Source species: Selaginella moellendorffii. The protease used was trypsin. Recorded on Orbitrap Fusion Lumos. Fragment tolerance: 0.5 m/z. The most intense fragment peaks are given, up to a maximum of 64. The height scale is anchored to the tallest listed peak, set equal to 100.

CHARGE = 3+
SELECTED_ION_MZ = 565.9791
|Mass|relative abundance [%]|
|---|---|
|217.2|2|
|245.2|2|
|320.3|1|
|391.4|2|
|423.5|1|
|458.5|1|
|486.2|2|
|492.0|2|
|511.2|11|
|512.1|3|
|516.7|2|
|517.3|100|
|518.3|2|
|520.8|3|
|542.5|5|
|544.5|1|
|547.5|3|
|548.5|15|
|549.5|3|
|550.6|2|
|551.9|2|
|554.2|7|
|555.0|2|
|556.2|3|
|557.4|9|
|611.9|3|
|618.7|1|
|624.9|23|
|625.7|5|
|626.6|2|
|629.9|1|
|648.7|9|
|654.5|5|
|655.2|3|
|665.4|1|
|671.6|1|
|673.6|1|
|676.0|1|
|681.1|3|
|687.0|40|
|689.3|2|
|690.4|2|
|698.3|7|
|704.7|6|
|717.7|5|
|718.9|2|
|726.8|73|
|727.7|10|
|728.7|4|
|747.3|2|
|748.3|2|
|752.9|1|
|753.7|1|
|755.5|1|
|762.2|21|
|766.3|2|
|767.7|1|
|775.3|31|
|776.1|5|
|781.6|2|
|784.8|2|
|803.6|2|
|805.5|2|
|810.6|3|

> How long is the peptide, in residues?
A total of 16 residues.

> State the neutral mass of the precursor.
Neutral mass: 1694.915 Da; formula: (m/z − 1.00728) × 3.

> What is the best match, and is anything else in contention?
FPGSGTVLRPGFIYGK
Estimated confidence: firm
Other contenders: nothing close

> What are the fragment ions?
511.2 = y15-H2O+++, 517.3 = y15+++, 654.5 = y12++, 726.8 = y14++, 775.3 = b15++ or y15++, 781.6 = y7

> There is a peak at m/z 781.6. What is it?
The annotation at m/z 781.6 is y7, which stands for the last 7 residues (PGFIYGK), charge 1+.

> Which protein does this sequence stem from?
NAD(P)-binding domain-containing protein (SELMODRAFT_152670, D8S5H8), residues 159 to 174; number of other genes with the same peptide: 1.

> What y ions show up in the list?
y7, y12, y14 and y15.